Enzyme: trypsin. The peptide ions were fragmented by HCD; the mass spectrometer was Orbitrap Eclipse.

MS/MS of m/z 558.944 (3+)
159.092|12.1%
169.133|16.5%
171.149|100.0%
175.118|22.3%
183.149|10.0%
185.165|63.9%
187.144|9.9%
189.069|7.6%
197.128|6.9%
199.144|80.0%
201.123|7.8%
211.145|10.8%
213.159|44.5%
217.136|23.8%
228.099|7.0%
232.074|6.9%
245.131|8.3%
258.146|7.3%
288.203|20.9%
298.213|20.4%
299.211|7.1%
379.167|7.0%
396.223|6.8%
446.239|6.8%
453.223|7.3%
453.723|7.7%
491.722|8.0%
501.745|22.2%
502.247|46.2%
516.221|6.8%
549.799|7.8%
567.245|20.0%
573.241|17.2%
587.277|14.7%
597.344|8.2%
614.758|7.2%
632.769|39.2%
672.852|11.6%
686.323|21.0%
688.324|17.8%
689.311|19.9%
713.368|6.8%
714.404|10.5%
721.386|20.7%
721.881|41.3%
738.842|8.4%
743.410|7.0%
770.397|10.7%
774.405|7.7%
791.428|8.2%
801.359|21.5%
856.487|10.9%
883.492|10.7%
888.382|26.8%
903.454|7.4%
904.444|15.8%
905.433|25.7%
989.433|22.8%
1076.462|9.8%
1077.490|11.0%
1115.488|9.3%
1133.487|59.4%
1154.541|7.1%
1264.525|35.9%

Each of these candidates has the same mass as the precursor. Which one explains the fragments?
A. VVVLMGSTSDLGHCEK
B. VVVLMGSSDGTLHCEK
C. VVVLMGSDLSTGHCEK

Final answer: A, VVVLMGSTSDLGHCEK. The matched b and y ions number 16 for A, 12 for B and 13 for C.

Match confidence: high
Peak labels: y3 = 379.167, y4 = 516.221, y5 = 573.241, y6 = 686.323, y7 = 801.359, y8 = 888.382, y9 = 989.433, y10 = 1076.462, y11 = 1133.487, y11^2 = 567.245, y12 = 1264.525, y12^2 = 632.769, y13^2 = 689.311, y14^2 = 738.842, b2 = 199.144, b3 = 298.213, y2-H2O = 258.146, y11-H2O = 1115.488, a2 = 171.149, int. VL-CO = 185.165, int. MG = 189.069, int. VL = 213.159, int. LM-CO = 217.136, int. LM = 245.131